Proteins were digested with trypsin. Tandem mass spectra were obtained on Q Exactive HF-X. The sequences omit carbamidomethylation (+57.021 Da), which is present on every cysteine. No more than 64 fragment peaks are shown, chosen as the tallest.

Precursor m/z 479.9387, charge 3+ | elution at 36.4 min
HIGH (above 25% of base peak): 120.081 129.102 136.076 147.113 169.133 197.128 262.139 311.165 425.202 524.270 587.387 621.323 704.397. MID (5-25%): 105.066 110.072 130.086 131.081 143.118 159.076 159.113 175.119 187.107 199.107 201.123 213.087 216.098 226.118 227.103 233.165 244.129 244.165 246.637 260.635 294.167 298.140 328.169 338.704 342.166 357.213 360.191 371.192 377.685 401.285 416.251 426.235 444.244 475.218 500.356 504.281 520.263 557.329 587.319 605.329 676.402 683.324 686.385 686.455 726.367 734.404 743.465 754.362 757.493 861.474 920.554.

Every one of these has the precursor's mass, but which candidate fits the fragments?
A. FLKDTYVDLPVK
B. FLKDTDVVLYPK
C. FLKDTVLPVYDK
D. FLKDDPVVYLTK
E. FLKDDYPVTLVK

Chosen: C (FLKDTVLPVYDK). b and y ion matches: 3 for A, 4 for B, 10 for C, 2 for D and 2 for E.

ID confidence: near certain
Matched peaks: 120.08 -> imm. F, 129.10 -> y1-H2O, 130.09 -> y1-NH3, 136.08 -> imm. Y, 147.11 -> y1, 169.13 -> int PV-CO, 197.13 -> int PV, 201.12 -> int TV, 233.17 -> a2, 244.13 -> y2-H2O, 262.14 -> y2, 311.17 -> y5²⁺, 357.21 -> int LKD, 360.19 -> int PVY, 425.20 -> y3, 444.24 -> int KDTV, 475.22 -> int PVYD, 504.28 -> b4, 524.27 -> y4, 587.32 -> b5-H2O, 605.33 -> b5, 621.32 -> y5, 676.40 -> a6, 686.39 -> b6-H2O, 704.40 -> b6, 734.40 -> y6
Further peaks fit a co-eluting peptide: RHPEYAVSVLLR/3 at m/z 480.61, with 175.12 -> y1, 294.17 -> b2, 401.29 -> y3, 500.36 -> y4, 520.26 -> b4, 587.39 -> y5, 683.32 -> b5, 686.46 -> y6, 754.36 -> b6, 757.49 -> y7, 920.55 -> y8